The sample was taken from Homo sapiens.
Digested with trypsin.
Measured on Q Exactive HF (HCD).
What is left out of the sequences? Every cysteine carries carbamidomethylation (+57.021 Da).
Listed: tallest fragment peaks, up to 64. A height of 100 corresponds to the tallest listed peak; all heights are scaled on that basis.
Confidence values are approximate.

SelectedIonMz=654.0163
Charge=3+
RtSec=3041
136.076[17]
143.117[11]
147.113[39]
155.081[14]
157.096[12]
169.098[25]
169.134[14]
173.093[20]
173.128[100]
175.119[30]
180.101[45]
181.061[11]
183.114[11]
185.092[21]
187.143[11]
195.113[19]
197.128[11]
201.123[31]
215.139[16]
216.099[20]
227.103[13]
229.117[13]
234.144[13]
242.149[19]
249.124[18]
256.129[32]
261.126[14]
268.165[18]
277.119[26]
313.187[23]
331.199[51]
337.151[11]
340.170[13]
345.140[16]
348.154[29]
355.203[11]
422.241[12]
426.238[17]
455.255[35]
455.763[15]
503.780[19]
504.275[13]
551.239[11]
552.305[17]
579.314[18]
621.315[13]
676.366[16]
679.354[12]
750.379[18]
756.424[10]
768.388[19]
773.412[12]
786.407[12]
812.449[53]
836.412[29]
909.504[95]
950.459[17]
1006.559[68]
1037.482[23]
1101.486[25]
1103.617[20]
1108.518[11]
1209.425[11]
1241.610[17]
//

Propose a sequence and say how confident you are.
SPAVATSTAAPPPPSSPLPSK, probability 0.99

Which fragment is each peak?
147.113 y1; 234.144 y2; 331.199 y3; 812.449 y8; 909.504 y9; 455.255 y9 2+; 1006.559 y10; 503.780 y10 2+; 1103.617 y11; 552.305 y11 2+; 185.092 b2; 256.129 b3; 355.203 b4; 426.238 b5; 786.407 b9; 313.187 y3-H2O; 579.314 y12-NH3 2+; 768.388 b9-H2O; 157.096 a2; 155.081 internal AT-H2O; 169.098 internal PA; 173.093 internal AT; 195.113 internal PP; 242.149 internal AVA; 268.165 internal PAV